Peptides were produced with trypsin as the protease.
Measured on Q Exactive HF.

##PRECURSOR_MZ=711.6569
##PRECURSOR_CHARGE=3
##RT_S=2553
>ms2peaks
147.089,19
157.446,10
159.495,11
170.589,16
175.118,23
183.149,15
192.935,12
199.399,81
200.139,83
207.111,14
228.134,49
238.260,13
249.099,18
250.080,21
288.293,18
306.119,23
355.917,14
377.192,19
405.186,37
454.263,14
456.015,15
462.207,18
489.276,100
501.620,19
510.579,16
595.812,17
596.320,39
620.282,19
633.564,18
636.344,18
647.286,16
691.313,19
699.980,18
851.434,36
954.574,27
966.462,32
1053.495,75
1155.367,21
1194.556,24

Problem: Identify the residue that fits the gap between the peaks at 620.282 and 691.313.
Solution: The spacing of 71.031 matches alanine (A), whose residue mass is 71.037.

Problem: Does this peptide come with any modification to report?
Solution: Yes, modified as follows: cyclisation to pyroglutamate on the N-terminus.

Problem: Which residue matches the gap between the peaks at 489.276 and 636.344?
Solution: The distance between the peaks is 147.068, which fits the residue mass of phenylalanine (F), 147.068.

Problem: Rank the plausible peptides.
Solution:
1) [-17.0265]-QHGVGTGASSNTSDTNFSGLGR 0.99

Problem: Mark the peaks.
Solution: 489.276 [y5], 1053.495 [y10], 228.134 [internal GLG], 405.186 [b4], 851.434 [y8], 966.462 [y9], 175.118 [y1], 306.119 [b3], 377.192 [a4], 691.313 [b8], 620.282 [b7], 462.207 [b5], 636.344 [y6], 249.099 [b2]

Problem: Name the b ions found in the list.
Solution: b2, b3, b4, b5, b7 and b8.